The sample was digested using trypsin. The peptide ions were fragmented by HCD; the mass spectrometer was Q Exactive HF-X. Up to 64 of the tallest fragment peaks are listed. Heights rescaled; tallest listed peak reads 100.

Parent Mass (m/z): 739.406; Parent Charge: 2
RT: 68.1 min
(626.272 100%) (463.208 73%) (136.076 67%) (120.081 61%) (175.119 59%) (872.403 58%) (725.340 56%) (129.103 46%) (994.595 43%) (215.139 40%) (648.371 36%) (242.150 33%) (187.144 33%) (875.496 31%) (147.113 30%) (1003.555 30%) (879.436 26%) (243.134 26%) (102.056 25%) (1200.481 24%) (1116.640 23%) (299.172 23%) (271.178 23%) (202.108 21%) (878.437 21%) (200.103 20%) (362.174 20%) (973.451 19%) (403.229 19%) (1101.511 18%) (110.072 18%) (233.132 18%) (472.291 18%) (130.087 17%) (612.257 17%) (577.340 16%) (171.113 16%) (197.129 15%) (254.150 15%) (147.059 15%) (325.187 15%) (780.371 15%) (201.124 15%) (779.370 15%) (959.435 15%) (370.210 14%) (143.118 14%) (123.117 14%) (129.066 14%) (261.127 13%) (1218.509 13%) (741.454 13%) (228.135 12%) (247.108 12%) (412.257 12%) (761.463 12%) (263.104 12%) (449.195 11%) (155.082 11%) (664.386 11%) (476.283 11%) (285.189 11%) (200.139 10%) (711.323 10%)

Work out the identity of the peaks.
y(1) +R: 175.119
y(4) +SIT: 476.283
y(6) +AT: 648.371
y(8) +NI: 875.496
y(9) +Q: 1003.555
y(10) +L: 1116.640
b(2) +TL: 215.139
b(3) +M(+15.99): 362.174
b(2)-H2O: 197.129
a(2): 187.144
int NIA: 299.172

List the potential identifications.
TLM(+15.99)LQNIATSITR
Confidence: 99%
Other candidates: none close